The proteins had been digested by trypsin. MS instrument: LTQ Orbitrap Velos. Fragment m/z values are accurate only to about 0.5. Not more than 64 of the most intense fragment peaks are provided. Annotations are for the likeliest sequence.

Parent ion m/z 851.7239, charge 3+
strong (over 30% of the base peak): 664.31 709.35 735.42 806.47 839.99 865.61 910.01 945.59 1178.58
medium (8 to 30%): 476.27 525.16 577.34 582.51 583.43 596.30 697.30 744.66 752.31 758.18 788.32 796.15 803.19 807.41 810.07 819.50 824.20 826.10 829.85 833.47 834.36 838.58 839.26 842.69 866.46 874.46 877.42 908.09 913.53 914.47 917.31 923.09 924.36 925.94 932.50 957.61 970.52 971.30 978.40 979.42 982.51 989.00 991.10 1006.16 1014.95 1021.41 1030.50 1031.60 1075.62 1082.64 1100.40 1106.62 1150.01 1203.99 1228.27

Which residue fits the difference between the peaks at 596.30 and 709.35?
Subtraction gives 113.05, which matches the residue mass of leucine or isoleucine (L/I) (113.08).

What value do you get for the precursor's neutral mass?
Subtract 1.00728 from the m/z and multiply the result by 3: 2552.150 Da.

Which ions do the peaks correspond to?
mz,ion
476.27,y4
577.34,y5
664.31,y6
735.42,y7
806.47,y8
877.42,y9
978.40,y10
865.61,y16++
923.09,y17++
979.42,y18++
1014.95,y19++
596.30,b5
709.35,b6
824.20,b7
1100.40,b9
874.46,b15++
910.01,b16++
945.59,b17++
989.00,b18++
1203.99,b22++
525.16,b4 or y11++
788.32,b13++ or y8-H2O
807.41,y8 M+1

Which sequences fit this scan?
  LC[Methylthio]YVALDFEQEM[Oxidation]ATAAASTSLEK | 99%

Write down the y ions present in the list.
y4, y5, y6, y7, y8, y9, y10, y16, y17, y18 and y19.

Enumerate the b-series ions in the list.
b5, b6, b7, b9, b15, b16, b17, b18 and b22.

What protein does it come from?
Actin (M9VDW4), residues 217 to 239; number of other genes with the same peptide: 2.